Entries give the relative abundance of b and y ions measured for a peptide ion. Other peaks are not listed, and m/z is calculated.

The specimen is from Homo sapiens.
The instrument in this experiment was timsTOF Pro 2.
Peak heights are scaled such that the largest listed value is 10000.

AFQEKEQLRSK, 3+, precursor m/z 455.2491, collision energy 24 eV
380.719 [2820] "y6++"
390.246 [1395] "y3"
444.767 [3982] "y7++"
503.330 [3342] "y4"
509.288 [4041] "y8++"
565.801 [7412] "b9++"
573.317 [10000] "y9++"
631.389 [2180] "y5"
646.852 [3896] "y10++"
760.431 [1860] "y6"
861.410 [1541] "b7"
888.526 [2966] "y7"
1017.569 [1511] "y8"
1145.627 [1774] "y9"

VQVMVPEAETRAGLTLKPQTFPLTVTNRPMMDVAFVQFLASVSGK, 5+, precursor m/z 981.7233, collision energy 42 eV
228.134 [4580] "b2"
291.166 [4827] "y3"
327.203 [5762] "b3"
458.243 [3350] "b4"
477.267 [3252] "y5"
548.304 [4729] "y6"
557.312 [6748] "b5"
627.348 [5913] "y12++"
661.388 [10000] "y7"
684.851 [5024] "b13++"
741.393 [3989] "b14++"
808.456 [4878] "y8"
854.444 [3940] "b8"
912.506 [3054] "b17++"
936.515 [3940] "y9"
983.487 [4878] "b9"
992.013 [3843] "y18++"
1035.583 [3054] "y10"
1075.586 [3794] "b20++"
1099.558 [7734] "y20++"
1149.093 [3203] "y21++"
1149.120 [7192] "b21++"
1182.652 [1281] "y11"
1598.825 [3203] "y15"

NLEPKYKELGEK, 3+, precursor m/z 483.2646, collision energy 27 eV
228.134 [925] "b2"
333.177 [1987] "y3"
357.177 [1896] "b3"
433.735 [2126] "y7++"
446.261 [2573] "y4"
497.782 [2404] "y8++"
546.308 [4128] "y9++"
558.308 [1387] "b9++"
575.304 [2280] "y5"
610.830 [1680] "y10++"
667.372 [10000] "y11++"
703.398 [1880] "y6"
866.462 [2542] "y7"
873.483 [1556] "b7"
994.557 [1202] "y8"
1091.609 [1110] "y9"

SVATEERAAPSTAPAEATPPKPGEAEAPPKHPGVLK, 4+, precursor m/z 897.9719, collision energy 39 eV
506.757 [9790] "b10++"
522.322 [5942] "y10++"
636.315 [5176] "b13++"
650.398 [4336] "y6"
784.881 [8950] "b16++"
820.400 [7202] "b17++"
844.416 [10000] "b8"
870.924 [5596] "b18++"
915.453 [7061] "b9"
925.020 [7554] "y18++"
972.599 [2727] "y9"
975.544 [6226] "y19++"
1011.063 [3218] "y20++"
1111.102 [4126] "y22++"
1159.629 [3635] "y23++"
1173.582 [6855] "b24++"
1271.623 [6226] "b13"
1273.622 [6924] "b26++"

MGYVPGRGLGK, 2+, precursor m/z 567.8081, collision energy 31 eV
352.133 [4539] "b3"
451.201 [1799] "b4"
530.341 [1758] "y5"
587.362 [1904] "y6"
684.415 [10000] "y7"
783.484 [2072] "y8"
818.398 [251] "b8"
931.482 [1339] "b9"
946.547 [1589] "y9"
988.503 [900] "b10"
1003.568 [2051] "y10"

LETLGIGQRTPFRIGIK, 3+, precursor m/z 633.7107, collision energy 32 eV
243.134 [2439] "b2"
317.218 [671] "y3"
344.182 [1375] "b3"
430.302 [2258] "y4"
457.266 [1097] "b4"
466.290 [1423] "y8++"
514.287 [1146] "b5"
535.304 [1702] "b10++"
544.340 [1392] "y9++"
583.830 [1522] "b11++"
586.404 [1031] "y5"
636.880 [2128] "y11++"
657.364 [1849] "b12++"
684.393 [966] "b7"
693.422 [2046] "y12++"
721.933 [9131] "y13++"
733.472 [1359] "y6"
735.415 [589] "b13++"
778.475 [3535] "y14++"
820.468 [1637] "b15++"
828.999 [10000] "y15++"
830.525 [1031] "y7"
877.010 [671] "b16++"
893.520 [2651] "y16++"
931.572 [655] "y8"
968.552 [1064] "b9"
1313.721 [1080] "b12"

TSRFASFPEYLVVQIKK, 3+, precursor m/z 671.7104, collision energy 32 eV
345.188 [2615] "b3"
388.292 [4431] "y3"
399.201 [3484] "b7++"
414.289 [4319] "y7++"
447.727 [4961] "b8++"
495.821 [4849] "y8++"
512.248 [3069] "b9++"
516.350 [4507] "y4"
593.780 [3940] "b10++"
608.869 [2993] "y10++"
615.419 [5151] "y5"
650.322 [3220] "b11++"
650.326 [3789] "b6"
699.856 [5039] "b12++"
714.487 [6479] "y6"
797.394 [6479] "b7"
827.571 [2651] "y7"
990.635 [10000] "y8"
1023.489 [4053] "b9"
1119.677 [1439] "y9"
1186.553 [2084] "b10"
1216.730 [2424] "y10"
1299.637 [3069] "b11"

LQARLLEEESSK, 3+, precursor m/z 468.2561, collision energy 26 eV
321.177 [6729] "y3"
469.288 [4761] "b4"
579.262 [5479] "y5"
581.309 [6729] "y10++"
582.372 [6606] "b5"
628.828 [536] "b11++"
645.338 [10000] "y11++"
695.456 [5835] "b6"
708.305 [6191] "y6"
821.389 [5356] "y7"
953.541 [6787] "b8"

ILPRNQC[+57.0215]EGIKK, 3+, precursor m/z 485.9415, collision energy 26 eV
275.208 [3203] "y2"
445.313 [919] "y4"
566.798 [2142] "y9++"
574.356 [469] "y5"
594.372 [1980] "b5"
615.325 [10000] "y10++"
671.867 [3755] "y11++"
734.387 [1061] "y6"
1068.526 [2408] "b9"

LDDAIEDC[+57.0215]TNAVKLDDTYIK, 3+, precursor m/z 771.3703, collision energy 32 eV
229.118 [3545] "b2"
344.145 [7529] "b3"
415.182 [5112] "b4"
423.260 [3159] "y3"
524.308 [1868] "y4"
528.266 [6045] "b5"
547.808 [4065] "y9++"
583.327 [4175] "y10++"
639.335 [1786] "y5"
640.348 [1346] "y11++"
657.309 [3765] "b6"
690.872 [3625] "y12++"
754.362 [1126] "y6"
770.887 [1923] "y13++"
772.336 [3186] "b7"
828.401 [4451] "y14++"
867.446 [1896] "y7"
892.922 [8872] "y15++"
894.901 [2996] "b16++"
932.367 [1208] "b8"
949.464 [4368] "y16++"
984.983 [2362] "y17++"
995.541 [2280] "y8"
1033.414 [1511] "b9"
1042.496 [10000] "y18++"
1094.609 [2637] "y9"
1100.010 [3599] "y19++"
1218.494 [2362] "b11"
1317.563 [2061] "b12"

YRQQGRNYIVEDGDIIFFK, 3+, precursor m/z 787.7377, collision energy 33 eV
294.181 [3035] "y2"
441.250 [2411] "y3"
667.418 [2947] "y5"
704.360 [4822] "b11++"
786.901 [5493] "y13++"
789.411 [8213] "b6"
790.384 [1384] "b13++"
839.466 [1071] "y7"
847.898 [10000] "b14++"
904.440 [4241] "b15++"
954.493 [402] "y8"
960.982 [5713] "b16++"
1021.521 [6875] "y17++"
1034.516 [3840] "b17++"
1108.050 [2812] "b18++"

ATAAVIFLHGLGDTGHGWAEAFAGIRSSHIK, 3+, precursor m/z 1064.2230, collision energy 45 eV
787.471 [4390] "b8"
924.530 [7886] "b9"
968.564 [4309] "y9"
981.552 [5449] "b10"
1049.017 [7480] "y20++"
1202.599 [10000] "y23++"
1266.684 [4634] "b13"
1315.712 [6343] "y12"
1332.675 [9429] "y25++"
1474.270 [6504] "y28++"

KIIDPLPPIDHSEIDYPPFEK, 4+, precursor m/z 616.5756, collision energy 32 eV
284.179 [10000] "b5++"
520.277 [6206] "y4"
617.329 [8550] "y5"
680.434 [6895] "b6"
780.393 [8550] "y6"
843.904 [3171] "y14++"
892.430 [6206] "y15++"
895.420 [7520] "y7"
1008.504 [3931] "y8"
1224.578 [4138] "y10"